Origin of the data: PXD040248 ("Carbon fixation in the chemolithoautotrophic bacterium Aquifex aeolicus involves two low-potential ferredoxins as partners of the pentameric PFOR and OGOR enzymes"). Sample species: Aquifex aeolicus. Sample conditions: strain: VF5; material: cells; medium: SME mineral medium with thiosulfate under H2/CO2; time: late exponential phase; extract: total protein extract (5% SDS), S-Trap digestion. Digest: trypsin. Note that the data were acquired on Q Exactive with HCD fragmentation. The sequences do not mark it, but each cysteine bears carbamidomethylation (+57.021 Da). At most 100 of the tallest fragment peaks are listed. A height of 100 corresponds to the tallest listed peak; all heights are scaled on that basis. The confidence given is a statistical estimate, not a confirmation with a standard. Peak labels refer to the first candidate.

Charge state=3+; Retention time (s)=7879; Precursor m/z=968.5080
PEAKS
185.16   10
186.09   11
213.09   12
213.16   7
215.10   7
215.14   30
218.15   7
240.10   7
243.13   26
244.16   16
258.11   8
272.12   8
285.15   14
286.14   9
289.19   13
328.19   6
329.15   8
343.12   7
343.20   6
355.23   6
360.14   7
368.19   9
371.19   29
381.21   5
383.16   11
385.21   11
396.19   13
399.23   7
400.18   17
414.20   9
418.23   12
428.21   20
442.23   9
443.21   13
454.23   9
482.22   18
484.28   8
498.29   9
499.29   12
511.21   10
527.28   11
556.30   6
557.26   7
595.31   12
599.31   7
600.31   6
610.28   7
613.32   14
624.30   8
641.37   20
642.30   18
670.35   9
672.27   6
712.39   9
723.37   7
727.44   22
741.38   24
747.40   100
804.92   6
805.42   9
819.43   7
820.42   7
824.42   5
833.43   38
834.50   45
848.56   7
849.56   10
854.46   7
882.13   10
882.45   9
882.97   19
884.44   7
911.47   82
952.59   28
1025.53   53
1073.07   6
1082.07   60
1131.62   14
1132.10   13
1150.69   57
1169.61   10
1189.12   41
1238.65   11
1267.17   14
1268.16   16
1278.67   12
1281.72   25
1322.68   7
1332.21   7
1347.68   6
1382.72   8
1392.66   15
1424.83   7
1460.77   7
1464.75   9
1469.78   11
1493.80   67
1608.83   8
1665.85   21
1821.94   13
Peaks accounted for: {"185.16": "internal VI-CO", "186.09": "internal QG", "213.09": "internal DP", "213.16": "internal VI", "215.10": "internal VD", "215.14": "a_2", "218.15": "y_2", "240.10": "internal EQ-H2O", "243.13": "b_2", "258.11": "internal EQ", "272.12": "internal GVD", "285.15": "internal QGV", "286.14": "internal DLG", "289.19": "y_3", "328.19": "internal DVI", "329.15": "internal GVGD", "343.20": "a_3", "371.19": "b_3", "385.21": "internal DLGV", "399.23": "internal IDLG", "414.20": "internal EQGV", "418.23": "y_4", "428.21": "b_4", "443.21": "internal DVID", "499.29": "y_5-H2O", "527.28": "b_5", "624.30": "b_6-H2O", "641.37": "y_12 2+", "642.30": "b_6", "723.37": "b_7-H2O", "741.38": "b_7", "747.40": "y_14 2+", "804.92": "y_15 2+", "805.42": "y_15 2+ M+1", "824.42": "y_16-H2O 2+", "833.43": "y_16 2+", "854.46": "b_8", "882.97": "y_17 2+", "911.47": "y_18 2+", "1025.53": "y_20 2+", "1073.07": "y_21-H2O 2+", "1082.07": "y_21 2+", "1150.69": "y_11", "1189.12": "y_23 2+", "1238.65": "b_12", "1267.17": "y_25 2+", "1278.67": "b_13-NH3", "1281.72": "y_12", "1322.68": "y_26-NH3 2+", "1493.80": "y_14", "1608.83": "y_15", "1665.85": "y_16", "1821.94": "y_18"}
Sequences that fit: {"IEQGVDVIDLGVGDPDMPTPKPIVEAAK": 0.99}
Formula: C128H211N31O43S
Precursor error: +0.8 ppm
Share of listed intensity explained: 67%
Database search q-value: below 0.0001
Protein: LL-diaminopimelate aminotransferase (dapL, O66630)
Residues: 27-54
Measured neutral mass: 2902.502 Da
Order not fixed by the main ion series: I1-E2, D9-L10, P15-D16, P18-V24, A27-K28